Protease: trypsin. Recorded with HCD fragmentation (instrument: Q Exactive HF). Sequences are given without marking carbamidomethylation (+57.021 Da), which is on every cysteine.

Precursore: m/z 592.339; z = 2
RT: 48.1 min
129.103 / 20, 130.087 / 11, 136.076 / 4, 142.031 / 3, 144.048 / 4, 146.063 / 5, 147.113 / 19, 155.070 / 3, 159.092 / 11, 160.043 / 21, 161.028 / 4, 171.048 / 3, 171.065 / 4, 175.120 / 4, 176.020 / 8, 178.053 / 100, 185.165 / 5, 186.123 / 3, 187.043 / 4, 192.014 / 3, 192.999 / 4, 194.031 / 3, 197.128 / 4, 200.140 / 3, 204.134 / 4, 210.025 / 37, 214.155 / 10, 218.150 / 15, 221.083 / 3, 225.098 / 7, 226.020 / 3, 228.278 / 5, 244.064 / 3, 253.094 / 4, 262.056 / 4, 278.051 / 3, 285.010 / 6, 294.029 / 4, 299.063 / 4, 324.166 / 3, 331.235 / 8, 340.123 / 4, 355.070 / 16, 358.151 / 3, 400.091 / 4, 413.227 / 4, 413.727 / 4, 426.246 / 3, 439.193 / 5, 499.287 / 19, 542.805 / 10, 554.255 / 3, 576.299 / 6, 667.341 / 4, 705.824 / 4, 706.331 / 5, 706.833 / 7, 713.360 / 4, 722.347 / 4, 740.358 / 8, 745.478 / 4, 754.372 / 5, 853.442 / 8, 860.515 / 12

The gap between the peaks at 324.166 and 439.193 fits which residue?
Subtraction gives 115.027, which matches the residue mass of aspartate (D) (115.027).

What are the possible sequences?
1. VSHDTSLLLAK - secure

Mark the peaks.
147.113  y1
218.150  y2
331.235  y3
745.478  y7
860.515  y8
499.287  y9^2
542.805  y10^2
324.166  b3
439.193  b4
740.358  b7
853.442  b8
129.103  y1-18
130.087  y1-17
200.140  y2-18
722.347  b7-18
340.123  internal SHD

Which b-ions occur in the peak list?
b3, b4, b7 and b8.

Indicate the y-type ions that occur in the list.
y1, y2, y3, y7, y8, y9 and y10.

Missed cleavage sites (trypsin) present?
The peptide contains none.

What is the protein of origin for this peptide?
Trans-1,2-dihydrobenzene-1,2-diol dehydrogenase (LOC112459830, A0A6J1QH00, Temnothorax curvispinosus), residues 306 to 316 (shared; other genes: 1).